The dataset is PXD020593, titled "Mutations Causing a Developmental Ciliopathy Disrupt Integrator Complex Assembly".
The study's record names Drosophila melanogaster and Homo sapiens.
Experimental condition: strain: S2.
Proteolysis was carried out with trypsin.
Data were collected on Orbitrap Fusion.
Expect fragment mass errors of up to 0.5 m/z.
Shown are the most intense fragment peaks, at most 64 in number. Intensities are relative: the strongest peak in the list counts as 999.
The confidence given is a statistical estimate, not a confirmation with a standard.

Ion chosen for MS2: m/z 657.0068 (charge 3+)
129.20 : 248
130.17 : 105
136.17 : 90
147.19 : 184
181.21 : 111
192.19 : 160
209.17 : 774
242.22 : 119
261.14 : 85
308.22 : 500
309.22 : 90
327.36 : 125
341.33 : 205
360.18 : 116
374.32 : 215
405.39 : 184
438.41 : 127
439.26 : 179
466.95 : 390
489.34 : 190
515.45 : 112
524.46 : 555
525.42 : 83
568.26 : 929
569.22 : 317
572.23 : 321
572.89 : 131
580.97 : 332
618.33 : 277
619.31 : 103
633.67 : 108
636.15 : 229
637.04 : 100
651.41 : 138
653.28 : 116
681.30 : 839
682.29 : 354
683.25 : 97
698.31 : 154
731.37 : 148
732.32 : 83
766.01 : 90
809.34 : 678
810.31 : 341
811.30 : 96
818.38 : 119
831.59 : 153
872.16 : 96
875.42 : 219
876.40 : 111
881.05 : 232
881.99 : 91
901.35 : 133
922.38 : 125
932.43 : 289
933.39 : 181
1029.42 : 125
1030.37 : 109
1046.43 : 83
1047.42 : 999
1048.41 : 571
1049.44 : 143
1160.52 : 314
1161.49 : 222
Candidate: AHVMEIQLN(+0.98)GGSIEDKVK, 0.95
Modifications: deamidation on N9 | Calculated mass: 1967.9986 Da
Peak labels:
129.20 : 248 [unknown]
130.17 : 105 [unknown]
136.17 : 90 [unknown]
147.19 : 184 [y1]
181.21 : 111 [a2]
192.19 : 160 [unknown]
209.17 : 774 [b2]
242.22 : 119 [unknown]
261.14 : 85 [unknown]
308.22 : 500 [b3]
309.22 : 90 [unknown]
327.36 : 125 [unknown]
341.33 : 205 [b6++]
360.18 : 116 [unknown]
374.32 : 215 [y3]
405.39 : 184 [b7++]
438.41 : 127 [y8++]
439.26 : 179 [b4]
466.95 : 390 [y9++]
489.34 : 190 [y4]
515.45 : 112 [unknown]
524.46 : 555 [y10++]
525.42 : 83 [unknown]
568.26 : 929 [b5]
569.22 : 317 [b5 13C]
572.23 : 321 [unknown]
572.89 : 131 [unknown]
580.97 : 332 [y11++]
618.33 : 277 [y5]
619.31 : 103 [y5 13C]
633.67 : 108 [unknown]
636.15 : 229 [unknown]
637.04 : 100 [unknown]
651.41 : 138 [unknown]
653.28 : 116 [a6]
681.30 : 839 [b6]
682.29 : 354 [b6 13C]
683.25 : 97 [unknown]
698.31 : 154 [unknown]
731.37 : 148 [y6]
732.32 : 83 [y6 13C]
766.01 : 90 [y14++]
809.34 : 678 [b7]
810.31 : 341 [b7 13C]
811.30 : 96 [unknown]
818.38 : 119 [y7]
831.59 : 153 [y15++]
872.16 : 96 [unknown]
875.42 : 219 [y8]
876.40 : 111 [y8 13C]
881.05 : 232 [y16++]
881.99 : 91 [unknown]
901.35 : 133 [unknown]
922.38 : 125 [b8]
932.43 : 289 [y9]
933.39 : 181 [y9 13C]
1029.42 : 125 [unknown]
1030.37 : 109 [unknown]
1046.43 : 83 [unknown]
1047.42 : 999 [y10]
1048.41 : 571 [y10 13C]
1049.44 : 143 [unknown]
1160.52 : 314 [y11]
1161.49 : 222 [y11 13C]